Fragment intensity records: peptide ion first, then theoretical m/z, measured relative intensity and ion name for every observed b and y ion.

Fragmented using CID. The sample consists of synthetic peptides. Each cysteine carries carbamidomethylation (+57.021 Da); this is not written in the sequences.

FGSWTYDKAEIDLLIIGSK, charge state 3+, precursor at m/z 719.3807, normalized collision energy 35
205.0972 2 b2
234.1448 4 y2
259.1708 1 y5 2+
291.1663 21 y3
292.1292 10 b3
315.7129 2 y6 2+
372.2549 3 y7 2+
404.2504 35 y4
478.2085 6 b4
486.3104 14 y9 2+
493.2243 1 b8 2+
517.3344 74 y5
528.7429 5 b9 2+
550.8317 2 y10 2+
579.2562 17 b5
586.3503 3 y11 2+
593.2642 39 b10 2+
630.4185 87 y6
649.8062 23 b11 2+
650.3978 29 y12 2+
707.3197 95 b12 2+
707.9112 96 y13 2+
743.5026 43 y7
763.8618 71 b13 2+
789.4429 47 y14 2+
839.9667 100 y15 2+
857.3464 10 b7
858.5295 93 y8
933.4879 55 b16 2+
971.6136 43 y9
985.4414 12 b8
1005.0331 27 y18 2+
1005.5146 27 b18 2+
1056.4785 7 b9
1100.6561 8 y10
1171.6932 3 y11
1185.5211 21 b10
1298.6052 4 b11
1299.7882 3 y12
1413.6321 7 b12
1414.8152 3 y13
1526.7162 3 b13
1752.8843 1 b15

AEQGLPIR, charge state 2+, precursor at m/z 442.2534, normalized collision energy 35
175.1190 4 y1
201.0870 26 b2
249.6736 1 y4 2+
288.2030 2 y2
329.1456 24 b3
342.2136 100 y6 2+
385.2558 91 y3
386.1670 23 b4
406.7349 5 y7 2+
498.3398 10 y4
499.2511 58 b5
555.3613 70 y5
596.3038 1 b6
683.4199 52 y6
709.3879 4 b7
812.4625 1 y7

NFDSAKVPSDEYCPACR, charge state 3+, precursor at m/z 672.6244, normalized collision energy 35
252.1234 3 y4 2+
262.1186 10 b2
332.1387 4 y5 2+
332.1585 4 b6 2+
335.1496 1 y2
377.1456 3 b3
406.1867 1 y3
413.6704 9 y6 2+
430.2191 1 b8 2+
464.1776 2 b4
473.7351 1 b9 2+
478.1917 2 y7 2+
503.2395 46 y4
531.2485 2 b10 2+
535.2147 5 b5
535.7051 1 y8 2+
579.2211 1 y9 2+
595.7698 8 b11 2+
627.7476 23 y10 2+
663.2701 50 y5
663.3097 50 b6
741.3292 5 y12 2+
757.3168 26 b13 2+
762.3781 15 b7
776.8478 6 y13 2+
820.3638 21 y14 2+
826.3334 8 y6
841.3618 2 b15 2+
859.4308 3 b8
877.8773 100 y15 2+
946.4629 1 b9
951.4114 1 y16 2+
955.3760 2 y7
1061.4899 1 b10
1070.4030 1 y8
1157.4351 1 y9
1190.5323 4 b11
1254.4878 1 y10
1353.5562 2 y11
1353.5957 2 b12
1513.6263 1 b13

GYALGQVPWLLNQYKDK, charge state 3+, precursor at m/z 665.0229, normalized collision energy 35
221.0921 6 b2
262.1397 1 y2
277.1526 1 y4 2+
292.1292 14 b3
341.1819 1 y5 2+
390.2347 1 y3
398.2034 1 y6 2+
405.2133 6 b4
454.7455 1 y7 2+
462.2347 2 b5
511.2875 1 y8 2+
553.2980 1 y4
590.2933 1 b6
604.3271 1 y9 2+
652.8535 2 y10 2+
681.3566 1 y5
689.3617 1 b7
702.3877 7 y11 2+
766.4170 12 y12 2+
786.4145 1 b8
794.9277 100 y13 2+
795.3995 100 y6
851.4698 43 y14 2+
886.9883 45 y15 2+
908.4836 1 y7
923.9780 1 b16 2+
968.5200 1 y16 2+
972.4938 1 b9
1021.5677 1 y8
1085.5779 1 b10
1198.6619 1 b11
1207.6470 1 y9
1304.6997 1 y10
1312.7048 1 b12
1403.7682 1 y11
1440.7634 1 b13

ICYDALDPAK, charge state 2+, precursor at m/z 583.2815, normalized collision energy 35
218.1499 1 y2
272.1605 1 y5 2+
274.1220 22 b2
315.2027 24 y3
365.1925 1 y7 2+
430.2296 10 y4
437.1853 4 b3
526.7395 29 y9 2+
543.3137 8 y5
552.2123 10 b4
614.3508 13 y6
623.2494 4 b5
729.3777 23 y7
736.3334 7 b6
851.3604 27 b7
892.4411 100 y8
948.4131 1 b8
1019.4503 3 b9
1052.4717 10 y9

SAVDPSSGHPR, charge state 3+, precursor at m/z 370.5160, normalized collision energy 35
159.0764 13 b2
175.1190 1 y1
205.1190 1 y3 2+
258.1448 3 b3
272.1717 2 y2
277.1457 1 y5 2+
320.6617 2 y6 2+
373.1718 1 b4
409.2306 1 y3
419.6881 1 b9 2+
426.7016 16 y8 2+
466.2521 2 y4
468.2145 1 b10 2+
470.2245 2 b5
476.2358 100 y9 2+
511.7543 3 y10 2+
553.2841 2 y5
557.2566 1 b6
640.3162 1 y6
644.2886 1 b7
701.3101 1 b8
737.3689 1 y7
852.3959 1 y8

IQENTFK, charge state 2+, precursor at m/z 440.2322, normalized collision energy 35
147.1128 1 y1
242.1499 35 b2
255.1396 1 y4 2+
294.1812 3 y2
319.6609 1 y5 2+
371.1925 4 b3
383.6901 14 y6 2+
395.2289 2 y3
485.2354 1 b4
509.2718 9 y4
586.2831 1 b5
638.3144 100 y5
733.3515 2 b6
766.3730 29 y6

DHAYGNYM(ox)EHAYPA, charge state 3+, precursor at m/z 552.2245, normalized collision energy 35
187.1077 100 y2
244.1004 2 b4 2+
253.0931 3 b2
324.1302 2 b3
329.6326 1 b6 2+
344.1585 1 y6 2+
350.1711 4 y3
411.1643 3 b7 2+
417.6762 1 y7 2+
421.2082 2 y4
484.6820 6 b8 2+
487.1936 3 b4
499.2078 13 y8 2+
556.2293 1 y9 2+
558.2671 1 y5
584.7401 1 y10 2+
617.7327 3 b10 2+
653.2513 24 b11 2+
658.2579 5 b6
687.3097 4 y6
701.7902 2 y12 2+
770.3197 1 y13 2+
783.3093 2 b13 2+
821.3213 2 b7
834.3451 2 y7
968.3567 1 b8
997.4084 1 y8
1097.3993 1 b9
1111.4513 1 y9
1234.4583 1 b10

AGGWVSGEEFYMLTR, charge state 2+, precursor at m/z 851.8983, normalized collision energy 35
276.1666 4 y2
372.1666 11 b4
389.2507 9 y3
471.2350 18 b5
480.2364 1 y7 2+
520.2912 17 y4
558.2671 6 b6
573.2684 1 y9 2+
615.2885 3 b7
666.3187 2 y11 2+
683.3545 17 y5
744.3311 9 b8
759.3583 9 y12 2+
787.8690 6 y13 2+
816.3798 3 y14 2+
830.4229 19 y6
873.3737 5 b9
959.4655 20 y7
1020.4421 8 b10
1088.5081 11 y8
1145.5295 43 y9
1183.5055 11 b11
1232.5616 100 y10
1314.5459 9 b12
1331.6300 31 y11
1427.6300 8 b13
1517.7094 1 y12
1528.6777 4 b14
1574.7308 1 y13

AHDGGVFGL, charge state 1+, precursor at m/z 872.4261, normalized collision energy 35
324.1302 5 b3
336.1918 5 y3
381.1517 2 b4
435.2602 1 y4
438.1732 10 b5
492.2816 4 y5
537.2416 79 b6
549.3031 2 y6
664.3301 8 y7
684.3100 100 b7
741.3315 41 b8
801.3890 6 y8

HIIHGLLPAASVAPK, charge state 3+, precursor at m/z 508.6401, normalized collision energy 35
147.1128 1 y1
244.1656 2 y2
251.1503 3 b2
251.1552 3 y5 2+
279.6610 6 b5 2+
315.2027 1 y3
322.1923 16 y7 2+
336.2030 33 b6 2+
364.2343 1 b3
370.7187 100 y8 2+
392.7451 88 b7 2+
414.2711 1 y4
427.2607 13 y9 2+
441.2714 5 b8 2+
476.7900 4 b9 2+
483.8028 1 y10 2+
501.2932 4 b4
501.3031 4 y5
512.3085 1 b10 2+
512.3135 1 y11 2+
555.8246 1 b11 2+
558.3147 4 b5
572.3402 8 y6
580.8430 1 y12 2+
605.3588 1 b12 2+
637.3850 3 y13 2+
640.8773 2 b13 2+
643.3774 7 y7
671.3987 19 b6
689.4037 1 b14 2+
693.9270 1 y14 2+
740.4301 77 y8
784.4828 39 b7
853.5142 4 y9
881.5356 1 b8
952.5727 1 b9
966.5983 1 y10
1023.6098 1 b10
1023.6197 1 y11
1110.6418 1 b11

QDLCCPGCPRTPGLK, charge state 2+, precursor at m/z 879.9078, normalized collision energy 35
260.1969 1 y2
317.2183 1 y3
357.1768 4 b3
414.2711 13 y4
493.2660 2 y9 2+
515.3188 3 y5
517.2075 13 b4
541.7924 6 y10 2+
621.8077 12 y11 2+
671.4199 2 y6
673.2759 2 b11 2+
677.2382 9 b5
701.8231 19 y12 2+
750.3130 8 b13 2+
758.3651 100 y13 2+
768.4727 47 y7
774.2909 2 b6
806.8551 16 b14 2+
815.8785 12 y14 2+
831.3124 8 b7
928.5033 7 y8
985.5248 2 y9
991.3430 5 b8
1082.5775 54 y10
1242.6082 12 y11
1244.4969 6 b10
1345.5446 13 b11
1402.6388 3 y12
1442.5974 1 b12
1499.6188 2 b13
1515.7229 2 y13
1612.7029 1 b14

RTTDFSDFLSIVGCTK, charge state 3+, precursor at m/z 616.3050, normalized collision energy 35
233.1099 3 y4 2+
248.1605 2 y2
258.1561 3 b2
282.6441 1 y5 2+
311.1532 2 b5 2+
339.1862 4 y6 2+
359.2037 1 b3
382.7022 3 y7 2+
408.1911 14 y3
412.1827 3 b7 2+
439.2442 3 y8 2+
465.2126 66 y4
474.2307 3 b4
485.7169 9 b8 2+
512.7784 16 y9 2+
542.2589 23 b9 2+
564.2810 50 y5
570.2919 9 y10 2+
585.7749 30 b10 2+
621.2991 1 b5
642.3170 18 b11 2+
677.3651 13 y6
687.3421 3 y12 2+
691.8512 100 b12 2+
708.3311 4 b6
720.3619 29 b13 2+
764.3971 21 y7
795.3795 2 y14 2+
800.3772 7 b14 2+
823.3581 16 b7
850.9011 9 b15 2+
877.4811 4 y8
970.4265 11 b8
1024.5496 1 y9
1083.5105 3 b9
1139.5765 1 y10
1170.5426 2 b10
1226.6085 1 y11
1283.6266 1 b11